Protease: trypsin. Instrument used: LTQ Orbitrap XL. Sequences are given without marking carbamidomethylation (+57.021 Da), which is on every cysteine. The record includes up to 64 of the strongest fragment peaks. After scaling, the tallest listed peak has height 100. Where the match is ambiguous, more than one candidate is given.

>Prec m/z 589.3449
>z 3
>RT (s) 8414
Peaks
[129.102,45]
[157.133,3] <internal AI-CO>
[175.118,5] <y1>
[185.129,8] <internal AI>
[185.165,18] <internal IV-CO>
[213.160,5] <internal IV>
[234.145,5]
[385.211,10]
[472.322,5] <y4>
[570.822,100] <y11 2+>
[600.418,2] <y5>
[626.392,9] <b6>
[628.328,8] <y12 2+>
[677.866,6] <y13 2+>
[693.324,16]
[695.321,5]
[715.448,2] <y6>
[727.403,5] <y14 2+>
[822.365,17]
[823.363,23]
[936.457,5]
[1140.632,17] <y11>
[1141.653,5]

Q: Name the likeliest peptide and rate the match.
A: KAIVVDPGGDVDKILAR [99%]

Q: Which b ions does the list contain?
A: b6.

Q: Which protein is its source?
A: Metallo-beta-lactamase family protein (PP_0772, Q88PS6), residues 32 to 48.

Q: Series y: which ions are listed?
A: y1, y4, y5, y6, y11, y12, y13 and y14.

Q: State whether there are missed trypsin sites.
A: 2 missed: after K1 and K13.